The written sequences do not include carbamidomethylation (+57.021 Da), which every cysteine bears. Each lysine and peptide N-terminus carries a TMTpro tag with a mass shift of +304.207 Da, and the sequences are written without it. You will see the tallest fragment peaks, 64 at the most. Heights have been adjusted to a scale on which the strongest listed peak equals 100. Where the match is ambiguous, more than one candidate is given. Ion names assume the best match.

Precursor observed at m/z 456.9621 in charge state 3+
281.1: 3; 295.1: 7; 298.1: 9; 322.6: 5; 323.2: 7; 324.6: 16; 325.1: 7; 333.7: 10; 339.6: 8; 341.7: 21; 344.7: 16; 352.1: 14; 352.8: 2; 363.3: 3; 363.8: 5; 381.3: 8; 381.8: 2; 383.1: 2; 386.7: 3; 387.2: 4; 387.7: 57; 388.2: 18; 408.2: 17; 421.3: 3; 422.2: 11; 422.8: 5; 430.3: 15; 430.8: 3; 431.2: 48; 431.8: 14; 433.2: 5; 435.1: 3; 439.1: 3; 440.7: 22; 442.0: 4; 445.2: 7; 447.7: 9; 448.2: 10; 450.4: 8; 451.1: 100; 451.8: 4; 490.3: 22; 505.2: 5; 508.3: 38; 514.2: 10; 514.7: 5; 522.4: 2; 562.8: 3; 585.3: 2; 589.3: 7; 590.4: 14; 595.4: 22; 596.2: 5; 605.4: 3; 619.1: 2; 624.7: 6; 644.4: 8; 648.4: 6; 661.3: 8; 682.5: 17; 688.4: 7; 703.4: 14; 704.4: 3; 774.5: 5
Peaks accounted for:
* 508.3 = y2 +GK
* 595.4 = y3 +S
* 298.1 = y3++
* 333.7 = y4++ +A
* 590.4 = b3 +TLA
* 703.4 = b4 +L
* 352.1 = b4++
* 774.5 = b5 +A
* 387.7 = b5++
* 431.2 = b6++ +S
* 490.3 = y2-H2O
* 451.1 = prec-H2O+++
* 596.2 = y3 isotope
* 704.4 = b4 isotope
Call: TLALASGK
Confidence: 98%
Close rivals: none
Molecular formula: C49[13C]14H111N11[15N]4O17
Error: +0.8 ppm
Matched intensity: 49%
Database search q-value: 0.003
Source protein: Ig-like domain repeat protein (KY5_3740, A0A291QB17)
Species: Streptomyces formicae
Measured neutral mass: 1367.864 Da

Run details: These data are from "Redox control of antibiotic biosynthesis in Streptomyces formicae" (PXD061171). In terms of species, the sample is from Streptomyces formicae. Experimental condition: material: whole-cell biomass; medium: SFM agar; time: 5 days growth. Digestion protease: trypsin. The peptide ions were fragmented by CID; the mass spectrometer was Orbitrap Eclipse. Fragments were measured at unit resolution, so match them within 0.5 m/z.